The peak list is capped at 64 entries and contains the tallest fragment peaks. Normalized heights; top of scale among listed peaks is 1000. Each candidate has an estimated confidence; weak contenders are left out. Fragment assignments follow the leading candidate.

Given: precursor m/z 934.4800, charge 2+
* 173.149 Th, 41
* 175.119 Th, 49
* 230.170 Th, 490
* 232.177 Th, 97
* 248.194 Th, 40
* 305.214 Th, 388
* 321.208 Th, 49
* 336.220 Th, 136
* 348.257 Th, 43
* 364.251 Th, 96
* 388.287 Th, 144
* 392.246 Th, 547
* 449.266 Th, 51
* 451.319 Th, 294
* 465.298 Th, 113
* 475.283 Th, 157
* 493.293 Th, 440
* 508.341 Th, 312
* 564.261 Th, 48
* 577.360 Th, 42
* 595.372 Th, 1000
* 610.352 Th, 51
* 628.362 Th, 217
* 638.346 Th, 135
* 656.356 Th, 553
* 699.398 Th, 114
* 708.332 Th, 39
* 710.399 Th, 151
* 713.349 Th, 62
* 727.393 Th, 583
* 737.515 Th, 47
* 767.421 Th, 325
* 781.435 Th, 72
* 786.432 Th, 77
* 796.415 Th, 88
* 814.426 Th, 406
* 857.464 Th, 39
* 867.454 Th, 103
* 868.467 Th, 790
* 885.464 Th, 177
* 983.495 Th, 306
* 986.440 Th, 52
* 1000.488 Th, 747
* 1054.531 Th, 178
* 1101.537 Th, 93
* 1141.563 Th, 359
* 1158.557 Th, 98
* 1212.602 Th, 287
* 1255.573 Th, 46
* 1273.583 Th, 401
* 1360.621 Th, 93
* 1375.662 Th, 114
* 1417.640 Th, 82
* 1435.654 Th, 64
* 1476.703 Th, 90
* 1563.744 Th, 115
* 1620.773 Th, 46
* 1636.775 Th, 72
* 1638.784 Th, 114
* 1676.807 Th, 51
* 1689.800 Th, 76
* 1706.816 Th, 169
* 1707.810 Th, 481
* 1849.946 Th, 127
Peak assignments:
305.214: whole tag
364.251: a1
392.246: b1
451.319: y1
465.298: a2
475.283: b2-H2O
493.293: b2
508.341: y2
577.360: y3-H2O
595.372: y3
628.362: a3
638.346: b3-H2O
656.356: b3
699.398: a4
710.399: y4
727.393: b4
767.421: y5
786.432: a5
796.415: b5-H2O
814.426: b5
857.464: a6
867.454: b6-H2O
868.467: y6
885.464: b6
983.495: y7
1000.488: b7
1054.531: y8
1101.537: b8
1141.563: y9
1158.557: b9
1212.602: y10
1255.573: b10-H2O
1273.583: b10
1360.621: b11
1375.662: y11
1417.640: b12
1476.703: y12
Best candidate: [TMTpro]-STYASADTGDSGK[TMTpro]
P(correct): 99%
Molecular formula: C66[13C]14H128N16[15N]4O30; Share of listed intensity explained: 78%; Backbone bonds with an ion: 12 of 12; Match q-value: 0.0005; Protein match: Myosin-6 (Myh6, Q02566); Protein positions: 623-635; Neutral mass: 1866.945 Da; Specificity: one end was not made by the enzyme

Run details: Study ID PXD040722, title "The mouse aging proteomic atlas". The sample derives from Mus musculus. Conditions of this sample: strain: C57BL/6J; genotype: wild type; mixed in run: ages 6, 15, 24 and 30 months. Proteolysis was carried out with trypsin. Measurements were performed with Orbitrap Fusion Lumos as the instrument.